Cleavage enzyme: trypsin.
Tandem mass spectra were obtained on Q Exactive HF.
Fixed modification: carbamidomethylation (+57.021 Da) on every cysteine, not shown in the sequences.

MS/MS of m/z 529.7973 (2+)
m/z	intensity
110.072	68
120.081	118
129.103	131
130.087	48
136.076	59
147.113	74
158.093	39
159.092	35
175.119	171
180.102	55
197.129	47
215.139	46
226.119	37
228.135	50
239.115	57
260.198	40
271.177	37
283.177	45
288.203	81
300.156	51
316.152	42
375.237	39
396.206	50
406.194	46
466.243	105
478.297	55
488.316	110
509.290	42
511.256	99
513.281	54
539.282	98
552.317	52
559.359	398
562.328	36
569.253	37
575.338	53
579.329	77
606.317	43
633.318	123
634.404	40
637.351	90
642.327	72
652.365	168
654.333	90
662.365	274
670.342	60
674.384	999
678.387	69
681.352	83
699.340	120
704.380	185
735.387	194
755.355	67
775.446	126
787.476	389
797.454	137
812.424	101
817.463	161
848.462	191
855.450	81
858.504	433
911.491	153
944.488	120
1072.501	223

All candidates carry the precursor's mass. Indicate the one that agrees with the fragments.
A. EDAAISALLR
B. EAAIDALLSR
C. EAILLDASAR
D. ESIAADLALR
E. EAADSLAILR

(B)

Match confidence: very strong, 99%
Matched peaks:
| m/z | ion |
|---|---|
| 158.093 | y1-NH3 |
| 175.119 | y1 |
| 271.177 | y5-H2O^2 |
| 300.156 | internal AID |
| 375.237 | y3 |
| 488.316 | y4 |
| 559.359 | y5 |
| 674.384 | y6 |
| 787.476 | y7 |
| 797.454 | b8 |
| 858.504 | y8 |